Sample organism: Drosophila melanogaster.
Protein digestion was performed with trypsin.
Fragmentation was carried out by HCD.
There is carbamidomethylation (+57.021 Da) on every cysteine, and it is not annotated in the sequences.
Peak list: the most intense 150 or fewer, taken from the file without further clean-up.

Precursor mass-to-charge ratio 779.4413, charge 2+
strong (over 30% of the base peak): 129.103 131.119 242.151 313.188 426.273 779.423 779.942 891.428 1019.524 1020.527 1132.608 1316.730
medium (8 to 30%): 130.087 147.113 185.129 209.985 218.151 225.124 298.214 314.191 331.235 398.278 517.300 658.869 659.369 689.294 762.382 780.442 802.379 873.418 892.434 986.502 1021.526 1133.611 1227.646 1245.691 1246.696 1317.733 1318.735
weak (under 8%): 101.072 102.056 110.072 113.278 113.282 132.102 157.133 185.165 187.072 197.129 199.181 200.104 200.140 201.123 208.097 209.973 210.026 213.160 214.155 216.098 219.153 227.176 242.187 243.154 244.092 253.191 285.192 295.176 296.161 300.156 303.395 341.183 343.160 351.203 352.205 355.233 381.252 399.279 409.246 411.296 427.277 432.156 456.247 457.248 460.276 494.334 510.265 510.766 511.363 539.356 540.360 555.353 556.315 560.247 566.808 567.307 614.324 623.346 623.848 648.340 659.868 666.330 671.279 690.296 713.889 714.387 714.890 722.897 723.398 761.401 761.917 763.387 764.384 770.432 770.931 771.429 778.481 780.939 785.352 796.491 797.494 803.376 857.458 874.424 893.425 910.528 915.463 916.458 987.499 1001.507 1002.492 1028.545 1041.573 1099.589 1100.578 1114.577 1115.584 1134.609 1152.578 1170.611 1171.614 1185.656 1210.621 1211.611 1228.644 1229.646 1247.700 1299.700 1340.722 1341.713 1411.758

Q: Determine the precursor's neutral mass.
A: Neutral mass: 1556.868 Da; formula: (m/z − 1.00728) × 2.

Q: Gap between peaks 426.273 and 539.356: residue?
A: The difference is 113.083, which corresponds to leucine or isoleucine (L/I), residue mass 113.084.

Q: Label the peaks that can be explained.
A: 147.113 = y1 +K, 218.151 = y2 +A, 331.235 = y3 +L, 460.276 = y4 +E, 517.300 = y5 +G, 648.340 = y6 +M, 762.382 = y7 +N, 891.428 = y8 +E, 1019.524 = y9 +K, 510.265 = y9 2+, 1132.608 = y10 +I, 566.808 = y10 2+, 1245.691 = y11 +L, 623.346 = y11 2+, 1316.730 = y12 +A, 658.869 = y12 2+, 722.897 = y13 2+ +Q, 242.151 = b2 +LQ, 313.188 = b3 +A, 426.273 = b4 +L, 539.356 = b5 +I, 796.491 = b7 +KE, 1041.573 = b9 +NM, 1227.646 = b11 +GE, 614.324 = b11 2+, 1340.722 = b12 +L, 1411.758 = b13 +A, 129.103 = y1-H2O, 130.087 = y1-NH3, 200.140 = y2-H2O, 201.123 = y2-NH3, 873.418 = y8-H2O, 1001.507 = y9-H2O, 1002.492 = y9-NH3, 1299.700 = y12-NH3, 713.889 = y13-H2O 2+, 714.387 = y13-NH3 2+, 225.124 = b2-NH3, 295.176 = b3-H2O, 296.161 = b3-NH3, 409.246 = b4-NH3, 1210.621 = b11-NH3, 214.155 = a2, 285.192 = a3, 398.278 = a4, 511.363 = a5, 770.432 = prec-H2O 2+, 770.931 = prec-NH3 2+, 157.133 = internal AL-CO, 185.129 = internal AL, 187.072 = internal GE, 199.181 = internal LI-CO, 200.104 = internal QA, 216.098 = internal EN-CO, 227.176 = internal LI, 242.187 = internal IK, 244.092 = internal EN, 298.214 = internal ALI, 300.156 = internal GEL, 432.156 = internal ENMG, 101.072 = immonium Q, 102.056 = immonium E, 219.153 = y2 isotope, 243.154 = b2 isotope, 314.191 = b3 isotope, 399.279 = a4 isotope, 427.277 = b4 isotope, 510.766 = y9 2+ isotope, 540.360 = b5 isotope, 567.307 = y10 2+ isotope, 623.848 = y11 2+ isotope, 659.369 = y12 2+ isotope, 659.868 = y12 2+ 2nd isotope, 714.890 = y13-NH3 2+ isotope, 723.398 = y13 2+ isotope, 763.387 = y7 isotope, 764.384 = y7 2nd isotope, 771.429 = prec-NH3 2+ isotope, 797.494 = b7 isotope, 874.424 = y8-H2O isotope, 892.434 = y8 isotope, 1020.527 = y9 isotope, 1021.526 = y9 2nd isotope, 1133.611 = y10 isotope, 1134.609 = y10 2nd isotope, 1228.644 = b11 isotope, 1229.646 = b11 2nd isotope, 1246.696 = y11 isotope, 1247.700 = y11 2nd isotope, 1317.733 = y12 isotope, 1318.735 = y12 2nd isotope

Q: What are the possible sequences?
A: LQALIKENMGELAK (confident)

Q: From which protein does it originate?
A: Probable methylmalonate-semialdehyde/malonate-semialdehyde dehydrogenase [acylating], mitochondrial (CG17896, Q7KW39), residues 94 to 107 (shared; other genes: 1).

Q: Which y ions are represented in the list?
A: y1, y2, y3, y4, y5, y6, y7, y8, y9, y10, y11, y12 and y13.

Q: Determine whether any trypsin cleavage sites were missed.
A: n = 1; after K6.

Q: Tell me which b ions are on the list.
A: b2, b3, b4, b5, b7, b9, b11, b12 and b13.